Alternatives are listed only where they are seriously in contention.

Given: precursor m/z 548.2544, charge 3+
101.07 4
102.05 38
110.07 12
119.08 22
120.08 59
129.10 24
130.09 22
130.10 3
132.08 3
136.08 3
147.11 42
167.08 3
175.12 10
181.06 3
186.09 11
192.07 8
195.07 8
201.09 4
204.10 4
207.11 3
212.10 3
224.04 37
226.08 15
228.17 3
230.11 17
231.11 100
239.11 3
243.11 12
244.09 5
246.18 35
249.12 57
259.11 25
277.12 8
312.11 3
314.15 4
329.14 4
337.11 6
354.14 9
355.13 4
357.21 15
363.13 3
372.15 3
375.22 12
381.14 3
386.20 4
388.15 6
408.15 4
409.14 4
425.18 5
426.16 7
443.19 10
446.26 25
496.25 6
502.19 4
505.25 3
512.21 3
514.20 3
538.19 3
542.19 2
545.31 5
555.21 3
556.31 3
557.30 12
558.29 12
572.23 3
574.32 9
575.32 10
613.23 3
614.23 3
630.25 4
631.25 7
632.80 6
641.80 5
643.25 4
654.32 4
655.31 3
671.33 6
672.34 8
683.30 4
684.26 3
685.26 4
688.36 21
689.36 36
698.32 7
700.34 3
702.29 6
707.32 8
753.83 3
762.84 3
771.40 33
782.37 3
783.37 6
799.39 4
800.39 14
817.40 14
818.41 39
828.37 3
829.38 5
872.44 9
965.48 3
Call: TQMSADHTPEQIER
Reliability: 90%
Mods: none; Formula: C66H107N21O26S; Monoisotopic mass: 1641.7417 Da; Precursor error: -0.2 ppm; Cleavages seen: 7 of 13; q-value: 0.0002; Residues the ladder does not order: T1-Q2, S4-D6, P9-E10, Q11-E13
Ion assignments: 102.05 (E immonium); 771.40 (y6); 230.11 (b2); 110.07 (H immonium); 175.12 (y1); 872.44 (y7); 707.32 (y12++); 698.32 (y12-H2O++); 632.80 (y11-H2O++); 496.25 (y8-H2O++); 641.80 (y11++); 545.31 (y4); 101.07 (Q immonium); 502.19 (b5-NH3); 386.20 (y6++); 762.84 (y13-NH3++); 212.10 (b2-H2O); 505.25 (y8++)
Likely co-fragmented peptide: EFENQAEVK/2 at m/z 547.26, with 147.11 (y1); 246.18 (y2); 277.12 (b2); 375.22 (y3); 446.26 (y4); 574.32 (y5); 688.36 (y6); 817.40 (y7)

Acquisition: Peptides were produced with trypsin as the protease. Measured on Q Exactive HF.